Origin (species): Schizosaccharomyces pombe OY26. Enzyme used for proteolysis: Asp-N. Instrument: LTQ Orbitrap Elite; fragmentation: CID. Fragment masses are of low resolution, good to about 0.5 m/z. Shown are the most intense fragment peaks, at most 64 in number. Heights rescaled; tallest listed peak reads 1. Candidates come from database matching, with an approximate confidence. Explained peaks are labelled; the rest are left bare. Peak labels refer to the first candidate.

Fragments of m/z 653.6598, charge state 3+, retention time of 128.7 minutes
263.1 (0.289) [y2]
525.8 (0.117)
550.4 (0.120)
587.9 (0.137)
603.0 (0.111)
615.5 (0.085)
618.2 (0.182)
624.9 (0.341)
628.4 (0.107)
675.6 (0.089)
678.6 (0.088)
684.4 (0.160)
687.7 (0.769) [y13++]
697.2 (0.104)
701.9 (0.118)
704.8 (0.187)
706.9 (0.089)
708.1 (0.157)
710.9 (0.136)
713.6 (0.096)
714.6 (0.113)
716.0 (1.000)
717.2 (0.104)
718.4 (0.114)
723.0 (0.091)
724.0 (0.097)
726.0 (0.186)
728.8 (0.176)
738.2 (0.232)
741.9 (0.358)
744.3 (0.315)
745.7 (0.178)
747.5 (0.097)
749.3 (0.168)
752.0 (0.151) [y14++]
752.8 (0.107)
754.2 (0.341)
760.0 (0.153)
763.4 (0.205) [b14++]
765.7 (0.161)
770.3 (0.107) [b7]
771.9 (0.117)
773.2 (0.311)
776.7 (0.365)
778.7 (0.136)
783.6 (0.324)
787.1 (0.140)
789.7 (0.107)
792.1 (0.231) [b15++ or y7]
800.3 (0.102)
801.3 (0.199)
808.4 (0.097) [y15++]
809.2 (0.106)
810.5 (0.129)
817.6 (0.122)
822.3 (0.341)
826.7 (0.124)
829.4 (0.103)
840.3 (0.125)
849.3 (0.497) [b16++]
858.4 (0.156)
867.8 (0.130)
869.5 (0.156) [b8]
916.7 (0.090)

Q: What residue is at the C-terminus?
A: F, that is, phenylalanine.

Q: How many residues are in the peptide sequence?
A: Its length is 18 residues.

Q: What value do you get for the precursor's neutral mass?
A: Applying (m/z − 1.00728) × 3 yields 1957.958 Da.

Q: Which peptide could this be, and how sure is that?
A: DEVLEALVGLKDNEGNPF [0.99]